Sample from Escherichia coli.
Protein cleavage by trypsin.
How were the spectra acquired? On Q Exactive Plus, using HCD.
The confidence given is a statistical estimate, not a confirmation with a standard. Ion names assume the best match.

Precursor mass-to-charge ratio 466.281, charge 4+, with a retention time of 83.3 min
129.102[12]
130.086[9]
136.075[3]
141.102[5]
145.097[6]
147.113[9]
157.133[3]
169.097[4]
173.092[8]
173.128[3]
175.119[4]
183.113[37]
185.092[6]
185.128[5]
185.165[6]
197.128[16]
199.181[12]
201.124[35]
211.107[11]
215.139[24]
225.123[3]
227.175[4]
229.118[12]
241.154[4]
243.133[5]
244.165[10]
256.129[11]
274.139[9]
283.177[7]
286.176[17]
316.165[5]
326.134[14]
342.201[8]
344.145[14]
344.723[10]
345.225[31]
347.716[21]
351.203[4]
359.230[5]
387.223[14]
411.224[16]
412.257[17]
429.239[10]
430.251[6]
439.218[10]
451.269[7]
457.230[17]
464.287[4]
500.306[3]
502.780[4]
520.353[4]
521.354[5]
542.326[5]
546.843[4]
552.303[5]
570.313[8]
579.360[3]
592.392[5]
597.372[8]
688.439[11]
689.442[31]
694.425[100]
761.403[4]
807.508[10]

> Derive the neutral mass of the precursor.
Take the m/z, subtract 1.00728, multiply what remains by 4, and you get 1861.095 Da.

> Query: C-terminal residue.
K (lysine).

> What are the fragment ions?
147.11,y1
244.17,y2
412.26,y4
597.37,y6
694.43,y7
347.72,y7++
807.51,y8
546.84,y11++
229.12,b2
344.15,b3
457.23,b4
570.31,b5
129.10,y1-H2O
130.09,y1-NH3
211.11,b2-H2O
326.13,b3-H2O
439.22,b4-H2O
552.30,b5-H2O
201.12,a2
141.10,internal-PA-CO
145.10,internal-TA-CO
157.13,internal-AL-CO
169.10,internal-PA
173.09,internal-TA
185.13,internal-AL
199.18,internal-II-CO
227.18,internal-II
256.13,internal-TTA-H2O
274.14,internal-TTA
283.18,internal-PGK
286.18,internal-TAL
342.20,internal-DII
387.22,internal-TTAL
451.27,internal-PGKPA

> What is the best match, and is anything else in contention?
{"EVDIIVTTALIPGKPAPK": "99%"}

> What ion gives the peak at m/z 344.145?
The peak at m/z 344.145 is the ion b3, which here means the first 3 residues (EVD), charge 1+.

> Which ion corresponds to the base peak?
The ion y7 gives the peak at m/z 694.425; it corresponds to the last 7 residues (PGKPAPK), charge 1+.

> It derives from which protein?
NAD(P) transhydrogenase subunit alpha (pntA, P07001), residues 248 to 265.